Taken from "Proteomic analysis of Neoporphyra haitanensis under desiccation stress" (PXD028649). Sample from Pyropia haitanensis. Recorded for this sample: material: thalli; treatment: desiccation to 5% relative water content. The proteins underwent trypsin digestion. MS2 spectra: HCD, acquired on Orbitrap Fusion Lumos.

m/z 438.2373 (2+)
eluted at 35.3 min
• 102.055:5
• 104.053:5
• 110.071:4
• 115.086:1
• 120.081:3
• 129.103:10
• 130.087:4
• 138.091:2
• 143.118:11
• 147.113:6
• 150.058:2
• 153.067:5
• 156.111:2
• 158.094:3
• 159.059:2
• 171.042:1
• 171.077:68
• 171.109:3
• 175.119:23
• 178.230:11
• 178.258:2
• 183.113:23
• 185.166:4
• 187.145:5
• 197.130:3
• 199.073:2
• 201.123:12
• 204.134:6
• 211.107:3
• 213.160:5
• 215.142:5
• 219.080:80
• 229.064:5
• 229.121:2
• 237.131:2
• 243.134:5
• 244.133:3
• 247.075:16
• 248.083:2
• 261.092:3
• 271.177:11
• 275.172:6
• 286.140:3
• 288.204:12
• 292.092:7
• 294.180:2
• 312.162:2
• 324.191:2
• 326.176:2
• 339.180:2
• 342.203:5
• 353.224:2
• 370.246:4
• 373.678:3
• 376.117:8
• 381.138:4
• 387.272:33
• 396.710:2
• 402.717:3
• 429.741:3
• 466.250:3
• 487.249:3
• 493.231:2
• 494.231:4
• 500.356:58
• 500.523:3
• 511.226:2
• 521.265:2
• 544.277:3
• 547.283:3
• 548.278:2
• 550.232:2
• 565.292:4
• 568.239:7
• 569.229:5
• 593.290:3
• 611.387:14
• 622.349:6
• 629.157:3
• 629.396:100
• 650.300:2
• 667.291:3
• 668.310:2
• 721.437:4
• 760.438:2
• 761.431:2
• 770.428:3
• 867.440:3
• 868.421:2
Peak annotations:
175.12 y1
288.20 y2
387.27 y3
500.36 y4
629.40 y5
760.44 y6
247.08 b2
376.12 b3
158.09 y1-17
271.18 y2-17
370.25 y3-17
611.39 y5-18
229.06 b2-18
219.08 a2
185.17 internal IV-28
213.16 internal IV
243.13 internal EI
261.09 internal ME
324.19 internal EIV-18
342.20 internal EIV
102.06 immonium E
104.05 immonium M
Leading candidate: DMEIVLR, firm
Molecular formula: C37H66N10O12S
Calculated monoisotopic mass: 874.4582 Da
Intensity explained: 55%
Bond coverage: 6 of 6
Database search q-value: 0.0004
Neutral mass: 874.460 Da
Order taken from the database: none